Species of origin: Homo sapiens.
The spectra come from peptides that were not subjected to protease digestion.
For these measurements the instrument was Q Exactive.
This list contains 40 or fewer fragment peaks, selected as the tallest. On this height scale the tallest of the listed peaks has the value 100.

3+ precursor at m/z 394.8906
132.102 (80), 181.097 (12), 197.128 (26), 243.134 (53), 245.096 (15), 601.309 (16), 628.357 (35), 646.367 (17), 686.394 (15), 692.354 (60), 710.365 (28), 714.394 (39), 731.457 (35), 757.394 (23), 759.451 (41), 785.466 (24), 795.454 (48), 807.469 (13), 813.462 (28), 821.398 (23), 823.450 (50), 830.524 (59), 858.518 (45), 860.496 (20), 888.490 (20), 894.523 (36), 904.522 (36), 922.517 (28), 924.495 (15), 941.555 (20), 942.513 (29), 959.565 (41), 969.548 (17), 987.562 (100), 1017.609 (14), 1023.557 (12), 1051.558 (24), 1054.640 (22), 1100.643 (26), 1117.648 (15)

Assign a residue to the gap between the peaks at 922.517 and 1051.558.
Difference 129.041, in line with glutamate (E) (residue mass 129.043).

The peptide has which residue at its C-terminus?
L/I = leucine or isoleucine.

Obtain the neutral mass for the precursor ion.
1181.650 Da, the result of (m/z minus 1.00728) times 3.

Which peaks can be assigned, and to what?
132.102 y(1) +L, 245.096 b(2) +M(+15.99)P, 710.365 b(6), 823.450 b(7) +I, 922.517 b(8) +V, 1051.558 b(9) +E, 243.134 y(2)-18, 1017.609 y(9)-18, 181.097 b(2)-64, 646.367 b(6)-64, 692.354 b(6)-18, 759.451 b(7)-64, 858.518 b(8)-64, 987.562 b(9)-64, 795.454 a(7), 894.523 a(8)

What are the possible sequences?
#1 M(+15.99)PSLKHIVEL | 99%

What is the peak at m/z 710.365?
m/z 710.365 is identified as b(6), representing the first 6 residues (MPSLKH), charge 1+.

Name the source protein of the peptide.
Ran-binding protein 6 (RANBP6, O60518), residues 543 to 552.